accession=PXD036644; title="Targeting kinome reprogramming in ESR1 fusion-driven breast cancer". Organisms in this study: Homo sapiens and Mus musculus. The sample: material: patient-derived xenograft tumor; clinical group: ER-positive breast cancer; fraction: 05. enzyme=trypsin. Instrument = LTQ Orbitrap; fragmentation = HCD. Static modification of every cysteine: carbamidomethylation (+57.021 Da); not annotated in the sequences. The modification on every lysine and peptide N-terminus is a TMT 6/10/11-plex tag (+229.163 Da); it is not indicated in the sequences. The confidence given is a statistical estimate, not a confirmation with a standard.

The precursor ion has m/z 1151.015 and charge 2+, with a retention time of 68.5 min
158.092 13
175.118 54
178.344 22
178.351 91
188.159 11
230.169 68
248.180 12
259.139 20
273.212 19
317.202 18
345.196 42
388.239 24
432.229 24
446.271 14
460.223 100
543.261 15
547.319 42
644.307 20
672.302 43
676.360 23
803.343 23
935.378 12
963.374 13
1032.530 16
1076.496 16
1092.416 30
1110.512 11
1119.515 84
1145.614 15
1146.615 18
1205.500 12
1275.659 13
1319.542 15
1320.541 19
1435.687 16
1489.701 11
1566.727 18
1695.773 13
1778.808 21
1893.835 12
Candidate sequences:
1. DDMEM[Oxidation]CELNLEETGLTR - likely, 75%
2. DDM[Oxidation]EMCELNLEETGLTR - unlikely, 25%
Positional isomers that this scan does not fully resolve.
Measured neutral mass: 2300.015 Da
Ion assignments (first sequence):
175.118,y1
446.271,y4
547.319,y5
676.360,y6
1032.530,y9
1145.614,y10
345.196,b1
460.223,b2
158.092,y1-NH3
259.139,y2-NH3
803.343,b5-CH4SO
963.374,b6-CH4SO
1092.416,b7-CH4SO
1205.500,b8-CH4SO
1319.542,b9-CH4SO
317.202,a1
432.229,a2
230.169,tag ion
1146.615,y10 iso1
1320.541,b9-CH4SO iso1